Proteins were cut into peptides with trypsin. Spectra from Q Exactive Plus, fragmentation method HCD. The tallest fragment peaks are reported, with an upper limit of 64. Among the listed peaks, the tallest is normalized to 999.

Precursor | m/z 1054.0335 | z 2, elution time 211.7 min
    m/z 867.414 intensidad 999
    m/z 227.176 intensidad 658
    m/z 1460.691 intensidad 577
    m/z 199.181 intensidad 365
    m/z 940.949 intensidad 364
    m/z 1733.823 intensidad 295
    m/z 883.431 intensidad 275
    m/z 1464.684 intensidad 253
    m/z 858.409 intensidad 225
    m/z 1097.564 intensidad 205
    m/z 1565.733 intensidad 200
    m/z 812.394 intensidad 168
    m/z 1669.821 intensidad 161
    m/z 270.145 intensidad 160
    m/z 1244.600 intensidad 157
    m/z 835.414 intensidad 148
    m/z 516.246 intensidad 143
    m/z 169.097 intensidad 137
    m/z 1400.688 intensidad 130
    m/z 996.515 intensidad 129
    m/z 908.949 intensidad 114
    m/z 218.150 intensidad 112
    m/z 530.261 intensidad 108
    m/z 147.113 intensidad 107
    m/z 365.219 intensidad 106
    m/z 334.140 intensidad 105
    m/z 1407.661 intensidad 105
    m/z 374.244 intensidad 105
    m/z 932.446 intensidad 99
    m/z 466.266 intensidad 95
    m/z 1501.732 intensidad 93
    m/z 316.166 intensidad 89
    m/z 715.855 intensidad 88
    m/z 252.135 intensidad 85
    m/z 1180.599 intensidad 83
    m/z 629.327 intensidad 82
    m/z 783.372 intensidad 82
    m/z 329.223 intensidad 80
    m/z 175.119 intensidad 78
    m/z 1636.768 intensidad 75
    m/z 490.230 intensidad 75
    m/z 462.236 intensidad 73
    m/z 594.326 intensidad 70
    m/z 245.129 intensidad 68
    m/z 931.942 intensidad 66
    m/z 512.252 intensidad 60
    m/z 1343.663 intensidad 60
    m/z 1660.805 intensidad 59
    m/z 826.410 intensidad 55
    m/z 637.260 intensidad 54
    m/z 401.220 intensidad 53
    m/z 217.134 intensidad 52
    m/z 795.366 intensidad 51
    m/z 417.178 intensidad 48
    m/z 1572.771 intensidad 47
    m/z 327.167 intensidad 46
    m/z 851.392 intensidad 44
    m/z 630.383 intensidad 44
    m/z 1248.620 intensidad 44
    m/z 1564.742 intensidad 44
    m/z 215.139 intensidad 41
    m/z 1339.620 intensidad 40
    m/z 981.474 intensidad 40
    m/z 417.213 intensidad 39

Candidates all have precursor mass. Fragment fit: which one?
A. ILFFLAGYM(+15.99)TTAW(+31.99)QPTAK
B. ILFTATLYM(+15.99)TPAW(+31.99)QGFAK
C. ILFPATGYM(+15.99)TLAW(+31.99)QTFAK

C, ILFPATGYM(+15.99)TLAW(+31.99)QTFAK.

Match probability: 90%
Peak assignments:
  147.113 y1
  169.097 int. PA
  199.181 a2
  215.139 int. TL
  217.134 int. FP-CO
  218.150 y2
  227.176 b2
  245.129 int. FP
  252.135 int. PAT-H2O
  270.145 int. PAT
  316.166 int. FPA
  327.167 int. PATG
  365.219 y3
  374.244 b3
  417.213 int. FPAT
  466.266 y4
  490.230 int. PATGY
  594.326 y5
  783.372 y13++
  795.366 y6-NH3
  812.394 y6
  835.414 y15-CH4SO++
  858.409 y15-H2O++
  867.414 y15++
  883.431 y7
  908.949 y16-CH4SO++
  931.942 y16-H2O++
  932.446 y16-H2O++ isotope
  940.949 y16++
  996.515 y8
  1097.564 y9
  1180.599 y10-CH4SO
  1244.600 y10
  1343.663 y11-CH4SO
  1400.688 y12-CH4SO
  1407.661 y11
  1464.684 y12
  1501.732 y13-CH4SO
  1565.733 y13
  1572.771 y14-CH4SO
  1636.768 y14
  1669.821 y15-CH4SO
  1733.823 y15